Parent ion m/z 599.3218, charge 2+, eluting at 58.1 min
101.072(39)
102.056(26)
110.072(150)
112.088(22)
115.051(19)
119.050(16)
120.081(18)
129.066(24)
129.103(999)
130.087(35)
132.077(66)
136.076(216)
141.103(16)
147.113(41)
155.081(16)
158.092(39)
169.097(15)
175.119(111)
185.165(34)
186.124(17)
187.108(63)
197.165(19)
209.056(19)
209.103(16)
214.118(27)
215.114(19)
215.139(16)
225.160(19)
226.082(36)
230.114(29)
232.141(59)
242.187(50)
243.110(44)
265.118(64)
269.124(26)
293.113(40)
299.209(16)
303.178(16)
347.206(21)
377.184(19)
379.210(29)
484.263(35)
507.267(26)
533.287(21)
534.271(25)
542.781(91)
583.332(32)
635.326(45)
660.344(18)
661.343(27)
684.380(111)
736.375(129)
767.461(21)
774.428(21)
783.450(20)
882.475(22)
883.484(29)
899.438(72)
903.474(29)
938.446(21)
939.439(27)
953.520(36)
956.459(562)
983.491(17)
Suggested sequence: LKGYTQQFGR
Confidence in the match: near certain
Mods: none; Molecular formula: C54H84N16O15; Theoretical neutral mass: 1196.6302 Da; Precursor mass error: -1.0 ppm; Bond coverage: 9 of 9; From protein: Amino-acid acetyltransferase (argA, A0ABR4RHQ3); Protein's organism: Bordetella bronchiseptica
Explained peaks: 101.072 imm. Q, 112.088 imm. R-NH3, 120.081 imm. F, 136.076 imm. Y, 158.092 y1-NH3, 175.119 y1, 215.114 y2-NH3, 225.160 b2-NH3, 232.141 y2, 242.187 b2, 299.209 b3, 379.210 y3, 507.267 y4, 534.271 y9-NH3++, 542.781 y9++, 635.326 y5, 736.375 y6, 899.438 y7, 938.446 y8-H2O, 939.439 y8-NH3, 956.459 y8

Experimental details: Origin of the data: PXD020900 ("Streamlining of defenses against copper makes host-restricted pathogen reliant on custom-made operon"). Taxonomy: Bordetella bronchiseptica. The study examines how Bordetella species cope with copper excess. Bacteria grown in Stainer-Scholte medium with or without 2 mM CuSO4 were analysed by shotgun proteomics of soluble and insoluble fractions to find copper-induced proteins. Conditions of this sample: material: cells; medium: Stainer-Scholte medium. The proteins underwent trypsin digestion. Acquired on Q Exactive.